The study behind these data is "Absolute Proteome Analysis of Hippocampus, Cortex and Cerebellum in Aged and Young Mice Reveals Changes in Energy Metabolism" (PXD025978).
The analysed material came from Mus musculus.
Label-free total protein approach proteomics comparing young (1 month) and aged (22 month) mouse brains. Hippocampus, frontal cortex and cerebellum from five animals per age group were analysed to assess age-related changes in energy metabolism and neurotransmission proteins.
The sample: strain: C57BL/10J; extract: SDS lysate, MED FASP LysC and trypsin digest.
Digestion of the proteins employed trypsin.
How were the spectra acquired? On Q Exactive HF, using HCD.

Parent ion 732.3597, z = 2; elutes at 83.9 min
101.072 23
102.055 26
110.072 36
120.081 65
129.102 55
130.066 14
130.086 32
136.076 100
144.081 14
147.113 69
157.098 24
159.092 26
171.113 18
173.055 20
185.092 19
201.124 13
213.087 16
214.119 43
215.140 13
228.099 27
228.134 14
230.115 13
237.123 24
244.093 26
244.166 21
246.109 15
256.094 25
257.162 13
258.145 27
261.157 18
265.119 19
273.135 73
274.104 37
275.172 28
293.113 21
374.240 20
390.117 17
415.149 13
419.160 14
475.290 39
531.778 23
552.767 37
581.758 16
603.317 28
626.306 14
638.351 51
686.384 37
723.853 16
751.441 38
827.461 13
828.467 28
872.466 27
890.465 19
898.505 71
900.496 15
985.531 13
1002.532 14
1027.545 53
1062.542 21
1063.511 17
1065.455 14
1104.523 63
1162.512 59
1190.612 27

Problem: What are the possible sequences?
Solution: EMM(ox)AIWPNLSQK - 90% or EM(ox)MAIWPNLSQK - 10%

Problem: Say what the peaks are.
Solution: {"101.072": "Imm-Q", "102.055": "a1+", "129.102": "y1-H2O+", "130.086": "y1-NH3+", "147.113": "y1+", "159.092": "Imm-W", "257.162": "y2-H2O+", "258.145": "y2-NH3+", "275.172": "y2+", "390.117": "b3-H2O+", "475.290": "y4+", "686.384": "y6+", "872.466": "y7+"}